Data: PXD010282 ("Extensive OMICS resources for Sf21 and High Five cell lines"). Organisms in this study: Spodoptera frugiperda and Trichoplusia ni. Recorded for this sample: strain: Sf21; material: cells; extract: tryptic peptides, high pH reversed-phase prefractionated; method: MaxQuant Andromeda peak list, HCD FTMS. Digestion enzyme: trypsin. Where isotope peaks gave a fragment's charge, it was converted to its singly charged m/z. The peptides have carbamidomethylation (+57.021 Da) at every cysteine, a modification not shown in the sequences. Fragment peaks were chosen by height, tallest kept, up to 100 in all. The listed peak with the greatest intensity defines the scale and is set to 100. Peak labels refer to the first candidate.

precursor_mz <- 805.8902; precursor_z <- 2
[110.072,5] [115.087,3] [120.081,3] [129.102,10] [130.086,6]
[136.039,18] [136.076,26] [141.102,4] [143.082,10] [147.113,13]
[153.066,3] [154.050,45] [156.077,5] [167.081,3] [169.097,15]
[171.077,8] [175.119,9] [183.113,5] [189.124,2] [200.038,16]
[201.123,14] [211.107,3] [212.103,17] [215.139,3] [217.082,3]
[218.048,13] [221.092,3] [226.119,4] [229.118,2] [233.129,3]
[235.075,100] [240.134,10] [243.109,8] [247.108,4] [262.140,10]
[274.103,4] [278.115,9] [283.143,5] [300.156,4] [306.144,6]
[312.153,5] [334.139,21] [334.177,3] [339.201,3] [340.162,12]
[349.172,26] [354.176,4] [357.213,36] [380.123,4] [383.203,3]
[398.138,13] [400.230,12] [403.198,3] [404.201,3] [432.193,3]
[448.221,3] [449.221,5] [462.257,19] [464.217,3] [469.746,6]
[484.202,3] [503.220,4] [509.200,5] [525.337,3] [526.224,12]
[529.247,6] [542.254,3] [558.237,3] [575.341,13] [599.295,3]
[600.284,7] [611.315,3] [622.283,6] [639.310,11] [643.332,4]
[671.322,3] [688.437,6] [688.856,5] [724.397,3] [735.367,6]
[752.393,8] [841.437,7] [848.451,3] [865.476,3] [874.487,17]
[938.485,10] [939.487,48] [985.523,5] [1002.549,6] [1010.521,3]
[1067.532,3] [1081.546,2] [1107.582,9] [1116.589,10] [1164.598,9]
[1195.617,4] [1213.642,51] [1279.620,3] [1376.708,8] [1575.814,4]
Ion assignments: 147.11 [y1 +K], 262.14 [y2 +D], 349.17 [y3 +S], 462.26 [y4 +L], 575.34 [y5 +I], 874.49 [y8 +GEI], 1002.55 [y9 +Q], 1116.59 [y10 +N], 1213.64 [y11 +P], 1376.71 [y12 +Y], 688.86 [y12++], 235.08 [b2 +SM(ox)], 398.14 [b3 +Y], 129.10 [y1-H2O], 130.09 [y1-NH3], 400.23 [y7-H2O++], 985.52 [y9-NH3], 171.08 [b2-CH4SO], 334.14 [b3-CH4SO], 380.12 [b3-H2O], 300.16 [internal-GEI], 340.16 [internal-PNQ], 526.22 [internal-PNQGE], 639.31 [internal-PNQGEI], 136.08 [imm. Y]
Potential peptides:
* SM(ox)YPNQGEIILSDK (confidence 99%)
Theoretical neutral mass: 1609.7658 Da; Source protein: RWD domain-containing protein 2B (LOC118263241, A0A9R0EG77); Protein positions: 29-42; Order not fixed by the main ion series: S1-M2, G7-I9